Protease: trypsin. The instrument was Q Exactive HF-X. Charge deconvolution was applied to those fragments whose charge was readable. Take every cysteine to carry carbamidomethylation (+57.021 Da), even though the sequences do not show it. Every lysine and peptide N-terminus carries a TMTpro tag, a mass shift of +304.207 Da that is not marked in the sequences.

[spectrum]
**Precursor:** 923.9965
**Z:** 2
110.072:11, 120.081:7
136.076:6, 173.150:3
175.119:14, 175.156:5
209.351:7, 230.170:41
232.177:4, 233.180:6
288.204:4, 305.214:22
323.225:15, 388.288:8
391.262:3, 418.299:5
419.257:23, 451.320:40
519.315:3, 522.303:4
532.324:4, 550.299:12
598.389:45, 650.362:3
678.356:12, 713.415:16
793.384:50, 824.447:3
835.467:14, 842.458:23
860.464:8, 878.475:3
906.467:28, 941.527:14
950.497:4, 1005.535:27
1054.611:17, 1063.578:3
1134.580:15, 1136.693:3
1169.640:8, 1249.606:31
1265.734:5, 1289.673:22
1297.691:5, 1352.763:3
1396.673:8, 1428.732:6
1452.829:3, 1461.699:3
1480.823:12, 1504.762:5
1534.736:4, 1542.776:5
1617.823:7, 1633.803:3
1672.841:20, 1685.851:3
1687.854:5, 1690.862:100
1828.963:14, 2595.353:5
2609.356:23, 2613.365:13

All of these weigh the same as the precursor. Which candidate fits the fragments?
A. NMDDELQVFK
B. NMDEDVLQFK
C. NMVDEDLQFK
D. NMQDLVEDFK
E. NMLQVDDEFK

D; NMQDLVEDFK. Matches among the b and y ions: 8 for A, 8 for B, 8 for C, 18 for D and 10 for E.

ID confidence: 0.99
Annotation:
* 120.081 = F immonium
* 305.214 = tag ion
* 391.262 = a1
* 419.257 = b1
* 451.320 = y1
* 522.303 = a2
* 550.299 = b2
* 598.389 = y2
* 650.362 = a3
* 678.356 = b3
* 713.415 = y3
* 793.384 = b4
* 824.447 = y4-H2O
* 842.458 = y4
* 878.475 = a5
* 906.467 = b5
* 941.527 = y5
* 1005.535 = b6
* 1054.611 = y6
* 1134.580 = b7
* 1169.640 = y7
* 1249.606 = b8
* 1297.691 = y8
* 1396.673 = b9
* 1428.732 = y9